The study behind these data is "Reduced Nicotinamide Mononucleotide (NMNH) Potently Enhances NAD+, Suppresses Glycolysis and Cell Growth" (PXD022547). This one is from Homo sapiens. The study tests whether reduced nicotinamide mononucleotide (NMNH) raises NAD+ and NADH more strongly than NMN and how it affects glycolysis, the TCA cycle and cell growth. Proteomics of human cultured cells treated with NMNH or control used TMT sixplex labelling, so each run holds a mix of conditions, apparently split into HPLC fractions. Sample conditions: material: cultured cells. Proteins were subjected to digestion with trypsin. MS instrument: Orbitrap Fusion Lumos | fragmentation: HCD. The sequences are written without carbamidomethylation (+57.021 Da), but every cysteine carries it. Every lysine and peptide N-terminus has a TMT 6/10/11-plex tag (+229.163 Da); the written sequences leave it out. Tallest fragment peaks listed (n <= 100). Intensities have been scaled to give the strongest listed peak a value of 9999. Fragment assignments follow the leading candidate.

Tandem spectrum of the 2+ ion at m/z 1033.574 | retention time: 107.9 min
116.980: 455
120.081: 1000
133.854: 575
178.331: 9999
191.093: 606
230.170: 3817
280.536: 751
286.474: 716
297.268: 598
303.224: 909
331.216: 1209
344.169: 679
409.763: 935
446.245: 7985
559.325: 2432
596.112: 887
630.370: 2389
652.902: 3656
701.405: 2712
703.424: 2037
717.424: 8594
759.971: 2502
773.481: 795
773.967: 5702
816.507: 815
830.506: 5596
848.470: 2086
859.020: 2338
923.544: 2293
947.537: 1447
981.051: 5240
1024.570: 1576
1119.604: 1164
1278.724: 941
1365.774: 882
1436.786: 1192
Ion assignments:
1119.60 y8
1436.79 y11 +AFV
331.22 b1 +T
446.25 b2 +D
559.33 b3 +I
630.37 b4 +A
701.41 b5 +A
848.47 b6 +F
947.54 b7 +V
652.90 b8²⁺ +K
717.42 b9²⁺ +E
773.97 b10²⁺ +I
830.51 b11²⁺ +L
859.02 b12²⁺ +G
923.54 b13²⁺ +E
981.05 b14²⁺ +D
303.22 a1
1024.57 prec-H2O²⁺
120.08 imm(F)
230.17 intact tag
Candidate: TDIAAFVKEILGEDS, confident
Modified residues: only the fixed ones
Chemical formula: C87[13C]8H154N18[15N]2O30
Calculated mass: 2065.1349 Da
Intensity explained: 72%
Source protein: Dual specificity mitogen-activated protein kinase kinase 3 (MAP2K3, P46734)
Location: 333-347
Taxon: Homo sapiens
Residues whose order the peaks leave open: none